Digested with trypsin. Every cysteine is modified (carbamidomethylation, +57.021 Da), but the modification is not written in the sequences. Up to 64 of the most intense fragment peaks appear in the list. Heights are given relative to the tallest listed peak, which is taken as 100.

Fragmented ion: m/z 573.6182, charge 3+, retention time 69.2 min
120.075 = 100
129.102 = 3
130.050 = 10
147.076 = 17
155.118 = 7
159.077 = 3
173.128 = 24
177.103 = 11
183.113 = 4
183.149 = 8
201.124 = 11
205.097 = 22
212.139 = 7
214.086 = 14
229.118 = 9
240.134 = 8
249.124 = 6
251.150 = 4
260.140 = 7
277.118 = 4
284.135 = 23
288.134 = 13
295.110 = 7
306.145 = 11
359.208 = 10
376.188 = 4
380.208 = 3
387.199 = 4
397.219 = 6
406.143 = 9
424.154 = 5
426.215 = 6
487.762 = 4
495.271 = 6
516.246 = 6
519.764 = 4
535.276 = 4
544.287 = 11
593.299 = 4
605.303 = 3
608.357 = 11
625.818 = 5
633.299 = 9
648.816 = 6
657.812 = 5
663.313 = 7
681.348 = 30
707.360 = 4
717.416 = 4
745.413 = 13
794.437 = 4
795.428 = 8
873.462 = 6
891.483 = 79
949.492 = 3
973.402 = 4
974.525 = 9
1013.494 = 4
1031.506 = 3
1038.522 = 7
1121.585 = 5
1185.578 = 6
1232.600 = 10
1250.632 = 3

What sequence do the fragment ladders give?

Precursor at m/z 573.6182 and 3+, hence neutral mass 1717.833 Da.

Reading the y ions from the C-terminus, with water plus a proton (19.018) as the start:
y1 147.076: +128.058 = Q
y2 284.135: +137.059 = H
y3 397.219: +113.084 = L/I
y4 544.287: +147.068 = F
y5 681.348: +137.061 = H
y6 794.437: +113.089 = L/I
y7 891.483: +97.046 = P
y8 1038.522: +147.039 = M(+15.99)
y9 1185.578: +147.056 = F
What is left from the last y ion to MH+: 533.26 = a gap (residues unknown)

We read the b series from the N-terminus, starting from a proton (1.007):
b2 205.097: +204.090 = possibly F + G (order not shown)
b3 306.145: +101.048 = T

Given the precursor mass, the b ion at 306.145 and the y ion at 1185.578 break bonds that are 228.12 apart: possibly D + L/I, or E + V (order not shown)

What the steps support is [204.090 Da]T[228.12 Da]FM(+15.99)PLHFLHQ; they leave the rest open. L = Leu or Ile.

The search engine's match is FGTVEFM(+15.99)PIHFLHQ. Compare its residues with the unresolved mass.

FG accounts for the 204.090 gap (calc. 204.090).
VE accounts for the 228.12 gap (calc. 228.111).
Peptide mass: 1717.829 Da (calculated).

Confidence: very strong, 99%
What each peak is: 891.48 (y7); 681.35 (y5); 173.13 (internal TV-28); 284.14 (y2); 205.10 (b2); 147.08 (y1); 288.13 (b3-18); 745.41 (internal PIHFLH); 177.10 (a2); 544.29 (y4); 306.15 (b3); 201.12 (internal TV); 608.36 (internal PIHFL); 130.05 (y1-17); 974.53 (y8-64); 406.14 (internal EFM(+15.99)-18); 229.12 (internal VE); 1038.52 (y8); 663.31 (b6-18); 295.11 (internal FM(+15.99)); 249.12 (internal EF-28); 397.22 (y3); 648.82 (y10-18^2+); 495.27 (internal PIHF); 516.25 (b5-18); 1185.58 (y9); 424.15 (internal EFM(+15.99)); 1121.59 (y9-64); 183.11 (internal TV-18); 519.76 (y8^2+); 277.12 (internal EF); 794.44 (y6); 251.15 (internal IH); 707.36 (y11^2+); 593.30 (y9^2+); 387.20 (b4-18); 376.19 (internal VEF); 487.76 (y8-64^2+); 535.28 (internal HFLH); 1250.63 (y10-64); 159.08 (internal GT)